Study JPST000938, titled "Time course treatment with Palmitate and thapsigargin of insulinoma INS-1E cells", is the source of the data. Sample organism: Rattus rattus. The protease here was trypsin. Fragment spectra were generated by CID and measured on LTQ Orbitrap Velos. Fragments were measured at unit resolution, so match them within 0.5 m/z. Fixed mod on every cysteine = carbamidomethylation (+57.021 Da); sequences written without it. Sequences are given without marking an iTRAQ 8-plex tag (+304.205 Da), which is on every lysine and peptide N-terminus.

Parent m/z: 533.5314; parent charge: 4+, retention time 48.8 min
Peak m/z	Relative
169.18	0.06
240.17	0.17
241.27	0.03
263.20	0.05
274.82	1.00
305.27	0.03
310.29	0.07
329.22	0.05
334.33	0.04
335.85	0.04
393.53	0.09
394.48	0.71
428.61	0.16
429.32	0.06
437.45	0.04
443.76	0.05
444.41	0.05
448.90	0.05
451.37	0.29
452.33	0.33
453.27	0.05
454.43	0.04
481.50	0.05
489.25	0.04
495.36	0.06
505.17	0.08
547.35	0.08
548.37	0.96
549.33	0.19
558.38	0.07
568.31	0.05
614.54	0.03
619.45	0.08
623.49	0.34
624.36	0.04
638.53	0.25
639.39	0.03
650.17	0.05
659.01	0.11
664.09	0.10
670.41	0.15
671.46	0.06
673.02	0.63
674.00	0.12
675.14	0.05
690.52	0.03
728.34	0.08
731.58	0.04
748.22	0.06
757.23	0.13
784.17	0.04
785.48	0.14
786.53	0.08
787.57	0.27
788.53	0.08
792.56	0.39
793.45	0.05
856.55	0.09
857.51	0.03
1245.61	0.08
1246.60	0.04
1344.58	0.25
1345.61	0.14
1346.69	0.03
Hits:
* FAFDACNDVPAAPK [very strong]
Modified residues: only the fixed ones
Monoisotopic mass: 2130.1029 Da
Bond coverage: 11 of 13
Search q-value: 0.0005
Stretches of unproven order: A2-F3, N7-D8
Fragment annotation:
274.82 → y2^2+
548.37 → y2
394.48 → y5^2+
673.02 → b9^2+
792.56 → b12^2+
623.49 → b8^2+
452.33 → b1
451.37 → y1
787.57 → y5
1344.58 → b9
638.53 → y9^2+
549.33 → y2 isotope
670.41 → b3
1345.61 → b9 isotope
785.48 → b4
757.23 → b11^2+
664.09 → b9-H2O^2+
856.55 → b5
619.45 → y3
788.53 → y5 isotope
786.53 → b4 isotope
1245.61 → b8
310.29 → y3^2+
558.38 → y8^2+
671.46 → b3 isotope
495.36 → a2
453.27 → b1 isotope
731.58 → y11^2+
1246.60 → b8 isotope
857.51 → b5 isotope
690.52 → y4